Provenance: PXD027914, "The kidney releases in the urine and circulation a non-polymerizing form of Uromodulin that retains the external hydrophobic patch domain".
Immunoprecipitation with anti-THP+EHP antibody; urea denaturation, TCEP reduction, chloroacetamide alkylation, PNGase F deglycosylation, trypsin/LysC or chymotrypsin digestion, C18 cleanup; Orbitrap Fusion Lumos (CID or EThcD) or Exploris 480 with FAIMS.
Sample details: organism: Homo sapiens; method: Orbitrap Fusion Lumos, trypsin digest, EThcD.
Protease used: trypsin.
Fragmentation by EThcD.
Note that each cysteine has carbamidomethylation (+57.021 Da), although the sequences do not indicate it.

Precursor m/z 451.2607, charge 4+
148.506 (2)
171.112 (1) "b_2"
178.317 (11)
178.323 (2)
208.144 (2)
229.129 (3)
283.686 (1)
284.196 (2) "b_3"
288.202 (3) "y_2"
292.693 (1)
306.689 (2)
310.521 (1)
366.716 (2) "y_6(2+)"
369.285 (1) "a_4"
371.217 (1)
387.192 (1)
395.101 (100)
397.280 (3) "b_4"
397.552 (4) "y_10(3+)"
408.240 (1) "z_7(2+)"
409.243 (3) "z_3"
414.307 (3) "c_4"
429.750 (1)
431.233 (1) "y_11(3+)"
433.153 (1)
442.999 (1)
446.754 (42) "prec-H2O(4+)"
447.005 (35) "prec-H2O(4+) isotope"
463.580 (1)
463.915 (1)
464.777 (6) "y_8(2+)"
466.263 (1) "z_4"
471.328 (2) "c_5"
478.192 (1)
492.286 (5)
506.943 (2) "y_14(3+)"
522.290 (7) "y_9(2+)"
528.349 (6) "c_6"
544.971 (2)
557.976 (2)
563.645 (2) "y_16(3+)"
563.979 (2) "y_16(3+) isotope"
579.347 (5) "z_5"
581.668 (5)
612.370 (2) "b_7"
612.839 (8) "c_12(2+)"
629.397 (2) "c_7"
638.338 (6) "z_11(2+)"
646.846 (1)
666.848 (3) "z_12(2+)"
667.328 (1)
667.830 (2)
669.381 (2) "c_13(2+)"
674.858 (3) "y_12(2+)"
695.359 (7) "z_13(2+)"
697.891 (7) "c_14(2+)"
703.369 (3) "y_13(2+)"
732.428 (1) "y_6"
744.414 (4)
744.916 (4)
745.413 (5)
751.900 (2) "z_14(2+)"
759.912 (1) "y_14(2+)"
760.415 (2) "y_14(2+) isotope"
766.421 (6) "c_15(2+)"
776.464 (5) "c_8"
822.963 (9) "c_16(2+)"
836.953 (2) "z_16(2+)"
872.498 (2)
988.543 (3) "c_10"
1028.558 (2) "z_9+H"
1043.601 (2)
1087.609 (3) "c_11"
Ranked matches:
1. IGLLGGTFDPVHIGHLR, more likely than not, 65%
2. IGILGGTFDPVHIGHLR, less likely, 25%
These differ only by I and L, which have the same mass.
Neutral mass: 1801.014 Da